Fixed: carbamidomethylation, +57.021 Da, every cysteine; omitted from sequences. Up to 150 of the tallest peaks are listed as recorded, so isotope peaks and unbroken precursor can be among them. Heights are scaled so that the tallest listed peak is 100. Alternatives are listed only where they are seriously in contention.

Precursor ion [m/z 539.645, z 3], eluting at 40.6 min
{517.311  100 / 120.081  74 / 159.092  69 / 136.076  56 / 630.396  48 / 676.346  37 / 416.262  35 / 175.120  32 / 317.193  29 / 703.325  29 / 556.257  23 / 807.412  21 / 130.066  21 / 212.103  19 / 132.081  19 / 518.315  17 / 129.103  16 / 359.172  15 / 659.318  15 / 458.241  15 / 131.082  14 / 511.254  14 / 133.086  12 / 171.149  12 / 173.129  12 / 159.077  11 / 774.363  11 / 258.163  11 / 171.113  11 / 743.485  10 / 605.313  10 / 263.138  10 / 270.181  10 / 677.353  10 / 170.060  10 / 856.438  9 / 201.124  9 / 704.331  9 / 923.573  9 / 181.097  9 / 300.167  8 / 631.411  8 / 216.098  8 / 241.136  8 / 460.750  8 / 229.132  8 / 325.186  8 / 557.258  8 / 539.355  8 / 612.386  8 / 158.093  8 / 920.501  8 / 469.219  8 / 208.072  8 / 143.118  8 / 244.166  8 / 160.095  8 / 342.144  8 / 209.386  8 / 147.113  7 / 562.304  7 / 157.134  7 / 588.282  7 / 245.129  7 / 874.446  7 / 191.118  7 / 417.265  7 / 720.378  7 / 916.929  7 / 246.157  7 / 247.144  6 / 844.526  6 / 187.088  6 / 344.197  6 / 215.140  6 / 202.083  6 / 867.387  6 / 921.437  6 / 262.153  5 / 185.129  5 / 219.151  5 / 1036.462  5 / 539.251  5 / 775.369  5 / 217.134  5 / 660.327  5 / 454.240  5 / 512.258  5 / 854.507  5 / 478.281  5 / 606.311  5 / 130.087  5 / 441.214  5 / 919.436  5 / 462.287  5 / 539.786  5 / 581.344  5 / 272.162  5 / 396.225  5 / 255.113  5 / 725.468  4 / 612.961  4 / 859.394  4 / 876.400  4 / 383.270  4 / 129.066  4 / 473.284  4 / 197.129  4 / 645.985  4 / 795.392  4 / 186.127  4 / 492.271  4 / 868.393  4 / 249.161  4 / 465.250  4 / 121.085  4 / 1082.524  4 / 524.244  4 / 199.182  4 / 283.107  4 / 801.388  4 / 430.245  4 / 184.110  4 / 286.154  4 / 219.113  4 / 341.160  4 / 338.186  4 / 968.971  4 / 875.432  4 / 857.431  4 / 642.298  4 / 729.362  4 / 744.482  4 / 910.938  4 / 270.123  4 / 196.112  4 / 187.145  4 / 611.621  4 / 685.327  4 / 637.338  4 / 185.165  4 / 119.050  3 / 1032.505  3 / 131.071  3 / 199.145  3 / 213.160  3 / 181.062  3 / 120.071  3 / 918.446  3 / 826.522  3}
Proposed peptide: NPFVFAPTLLTVAAR (prob. 0.99)
Modified residues: none; Formula: C77H121N19O19; Cleavages seen: 13 of 14; Order not fixed by the main ion series: N1-P2
Matched peaks:
517.311  y5
120.081  Imm-F
630.396  y6
676.346  b6
416.262  y4
175.120  y1
317.193  y3
212.103  b2
518.315  y5 iso1
359.172  b3
659.318  b6-NH3
458.241  b4
173.129  int(TV-CO)
171.113  int(VA)
743.485  y7
605.313  b5
677.353  b6 iso1
856.438  b8-H2O
201.124  int(TV)
923.573  y9-H2O
300.167  y3-NH3
229.132  y2-NH3
612.386  y6-H2O
158.093  y1-NH3
143.118  int(VA-CO)
342.144  b3-NH3
562.304  int(PFVFA)
588.282  b5-NH3
245.129  int(PF)
874.446  b8
191.118  int(FA-CO)
417.265  y4 iso1
246.157  y2
247.144  int(FV)
844.526  y8
344.197  int(PFV)
215.140  int(TL)
219.151  int(FV-CO)
217.134  int(PF-CO)
660.327  b6-NH3 iso1
606.311  b5 iso1
441.214  b4-NH3
462.287  y9-H2O^2
272.162  int(TVA)
725.468  y7-H2O
197.129  int(TL-H2O)
465.250  int(FVFA)
121.085  Imm-F iso1
430.245  a4
184.110  a2
219.113  int(FA)
341.160  b3-H2O
744.482  y7 iso1
187.145  int(TL-CO)
826.522  y8-H2O
Likely interfering peptide: IAPNLADFAFSMYR (3+), giving b2 185.129, b4 396.225, y4 556.257, y5 703.325, y6 774.363, y8 1036.462

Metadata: Source organism: Ursus arctos arctos. Conditions of this sample: material: blood plasma (EDTA); extract: 50K MWCO filter permeate. The proteins underwent trypsin digestion. The spectra come from Q Exactive HF, and fragmentation was by HCD.